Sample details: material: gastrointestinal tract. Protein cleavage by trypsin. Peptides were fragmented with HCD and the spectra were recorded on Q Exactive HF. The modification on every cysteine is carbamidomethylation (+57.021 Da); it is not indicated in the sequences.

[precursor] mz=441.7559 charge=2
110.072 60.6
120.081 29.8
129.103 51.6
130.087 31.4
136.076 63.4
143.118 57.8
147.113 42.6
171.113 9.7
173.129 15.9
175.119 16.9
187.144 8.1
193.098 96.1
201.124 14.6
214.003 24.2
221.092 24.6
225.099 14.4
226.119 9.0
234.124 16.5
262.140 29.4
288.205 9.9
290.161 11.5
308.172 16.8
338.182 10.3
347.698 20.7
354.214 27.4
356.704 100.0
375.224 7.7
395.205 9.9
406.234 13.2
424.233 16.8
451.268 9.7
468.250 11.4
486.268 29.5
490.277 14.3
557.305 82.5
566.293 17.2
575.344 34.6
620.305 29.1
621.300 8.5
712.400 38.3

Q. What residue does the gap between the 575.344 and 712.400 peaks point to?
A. The spacing comes out at 137.056. That corresponds to histidine (H), residue mass 137.059.

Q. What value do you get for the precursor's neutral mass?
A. The expression (m/z − 1.00728) × 2 evaluates to 881.497 Da.

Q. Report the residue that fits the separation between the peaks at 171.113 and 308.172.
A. The peaks are 137.059 apart, matching histidine (H) with residue mass 137.059.

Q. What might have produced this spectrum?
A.
  AVHSIIDK (99%)

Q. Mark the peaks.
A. 147.113 -> y1 | 262.140 -> y2 | 375.224 -> y3 | 575.344 -> y5 | 712.400 -> y6 | 356.704 -> y6^2 | 406.234 -> y7^2 | 171.113 -> b2 | 308.172 -> b3 | 395.205 -> b4 | 129.103 -> y1-18 | 130.087 -> y1-17 | 347.698 -> y6-18^2 | 290.161 -> b3-18 | 490.277 -> b5-18 | 143.118 -> a2 | 173.129 -> int SI-28 | 201.124 -> int SI | 225.099 -> int HS | 338.182 -> int HSI | 451.268 -> int HSII | 110.072 -> imm. H

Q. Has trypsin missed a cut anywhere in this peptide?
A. It has none.

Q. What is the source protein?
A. Polypeptide N-acetylgalactosaminyltransferase (galnt8a.1, A0A8M9PHA4), residues 166 to 173.